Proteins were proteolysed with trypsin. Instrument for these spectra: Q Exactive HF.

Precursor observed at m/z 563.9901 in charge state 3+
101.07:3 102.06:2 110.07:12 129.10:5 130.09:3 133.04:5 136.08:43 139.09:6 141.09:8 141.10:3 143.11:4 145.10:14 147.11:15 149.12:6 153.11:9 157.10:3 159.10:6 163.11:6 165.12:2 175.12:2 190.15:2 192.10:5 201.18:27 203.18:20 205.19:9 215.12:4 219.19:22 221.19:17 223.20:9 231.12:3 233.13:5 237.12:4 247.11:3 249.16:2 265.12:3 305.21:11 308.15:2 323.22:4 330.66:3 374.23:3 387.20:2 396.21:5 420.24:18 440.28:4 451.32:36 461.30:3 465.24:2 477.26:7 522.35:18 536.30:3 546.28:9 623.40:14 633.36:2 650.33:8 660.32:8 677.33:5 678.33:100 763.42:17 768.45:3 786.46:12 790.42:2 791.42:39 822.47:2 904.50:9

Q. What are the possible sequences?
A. [iTRAQ8plex]-DGSNIIYTAK[iTRAQ8plex] - 0.99

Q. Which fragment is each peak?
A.
y1	451.32
y2	522.35
y3	623.40
y4	786.46
b1	420.24
b2	477.26
b4	678.33
b5	791.42
b6	904.50
y4-H2O	768.45
b3-H2O	546.28
b4-H2O	660.32
a3	536.30
a4	650.33
a5	763.42
int(YT-CO)	237.12
int(YT-H2O)	247.11
int(YT)	265.12
imm. Y	136.08
whole tag	305.21

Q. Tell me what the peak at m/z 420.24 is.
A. m/z 420.24 is labelled b1, which refers to the first residue (D), charge 1+.

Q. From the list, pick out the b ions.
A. b1, b2, b4, b5 and b6.

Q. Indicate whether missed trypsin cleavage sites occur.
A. No missed sites.